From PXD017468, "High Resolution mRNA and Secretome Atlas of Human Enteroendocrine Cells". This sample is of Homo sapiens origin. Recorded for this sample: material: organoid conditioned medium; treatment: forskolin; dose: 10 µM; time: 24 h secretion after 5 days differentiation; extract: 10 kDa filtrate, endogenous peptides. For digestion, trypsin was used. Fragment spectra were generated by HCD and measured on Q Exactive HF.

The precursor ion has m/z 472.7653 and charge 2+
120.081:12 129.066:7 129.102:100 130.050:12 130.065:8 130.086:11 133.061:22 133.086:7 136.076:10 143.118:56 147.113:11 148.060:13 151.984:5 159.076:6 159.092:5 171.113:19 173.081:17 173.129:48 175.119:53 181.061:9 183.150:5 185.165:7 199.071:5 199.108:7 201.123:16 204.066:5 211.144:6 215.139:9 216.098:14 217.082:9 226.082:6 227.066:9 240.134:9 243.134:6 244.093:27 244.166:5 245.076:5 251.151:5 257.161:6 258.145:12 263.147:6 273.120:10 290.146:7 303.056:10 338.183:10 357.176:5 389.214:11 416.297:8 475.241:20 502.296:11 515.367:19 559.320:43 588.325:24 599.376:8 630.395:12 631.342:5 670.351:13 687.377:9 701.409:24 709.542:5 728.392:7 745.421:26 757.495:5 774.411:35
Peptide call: GLSQGLVDR (high, 98%)
Elemental formula: C39H69N13O14; Monoisotopic mass: 943.5087 Da; Explained intensity: 31%; Cleavages seen: 7 of 8; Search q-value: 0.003; Protein: Chromogranin-A (CHGA, P10645); Residues: 205-213; Residues the ladder does not order: G1-L2
Matched peaks:
143.118 a2
171.113 b2
175.119 y1
240.134 b3-18
258.145 b3
273.120 y2-17
290.146 y2
389.214 y3
502.296 y4
559.320 y5
670.351 y6-17
687.377 y6
774.411 y7